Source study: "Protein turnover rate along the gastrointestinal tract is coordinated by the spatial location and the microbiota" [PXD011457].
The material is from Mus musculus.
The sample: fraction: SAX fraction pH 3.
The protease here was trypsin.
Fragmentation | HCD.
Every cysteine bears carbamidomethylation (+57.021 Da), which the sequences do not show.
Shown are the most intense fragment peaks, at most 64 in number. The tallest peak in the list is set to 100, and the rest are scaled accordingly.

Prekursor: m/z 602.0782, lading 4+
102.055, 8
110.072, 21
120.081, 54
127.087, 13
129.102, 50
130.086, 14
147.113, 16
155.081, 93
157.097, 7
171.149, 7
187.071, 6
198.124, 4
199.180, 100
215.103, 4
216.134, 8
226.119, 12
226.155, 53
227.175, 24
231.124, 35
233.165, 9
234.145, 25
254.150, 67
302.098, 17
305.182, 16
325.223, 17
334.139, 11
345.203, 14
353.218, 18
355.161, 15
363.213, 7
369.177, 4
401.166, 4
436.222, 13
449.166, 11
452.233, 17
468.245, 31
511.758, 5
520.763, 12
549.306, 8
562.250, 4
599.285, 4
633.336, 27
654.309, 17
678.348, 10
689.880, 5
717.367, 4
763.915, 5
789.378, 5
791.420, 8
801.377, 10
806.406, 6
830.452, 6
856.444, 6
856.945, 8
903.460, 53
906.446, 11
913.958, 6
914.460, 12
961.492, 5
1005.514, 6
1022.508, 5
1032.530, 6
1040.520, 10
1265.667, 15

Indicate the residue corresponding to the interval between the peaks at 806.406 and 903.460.
Here the gap is 97.054, a match for proline (P) with its residue mass of 97.053.

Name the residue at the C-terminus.
Lysine (K)

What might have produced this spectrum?
IIPGVVDGEFLPKHPQELMASK
Conf.: secure, 99%

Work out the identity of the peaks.
102.06 immonium E, 110.07 immonium H, 120.08 immonium F, 127.09 PG-CO internal, 129.10 y1-H2O, 130.09 y1-NH3, 147.11 y1, 155.08 PG internal, 157.10 GV internal, 187.07 GE internal, 198.12 PQ-CO internal, 199.18 a2, 215.10 VD internal, 216.13 y2-H2O, 226.12 PQ internal, 226.16 PK internal, 227.18 b2, 234.15 y2, 254.15 PGV internal, 302.10 DGE internal, 305.18 y3, 334.14 GEF internal, 353.22 PGVV internal, 355.16 PQE internal, 363.21 PKH internal, 401.17 VDGE internal, 436.22 y4, 449.17 DGEF internal, 452.23 y8^2, 468.25 PQEL internal, 511.76 y9-H2O^2, 520.76 y9^2, 549.31 y5, 599.29 PQELM internal, 633.34 y11^2, 678.35 y6, 689.88 y12^2, 717.37 PKHPQE internal, 789.38 y7-NH3, 806.41 y7, 856.44 y15^2, 856.95 y15^2 iso1, 903.46 y8, 913.96 y16^2, 914.46 y16^2 iso1, 1022.51 y9-H2O, 1032.53 y19-H2O^2, 1040.52 y9, 1265.67 y11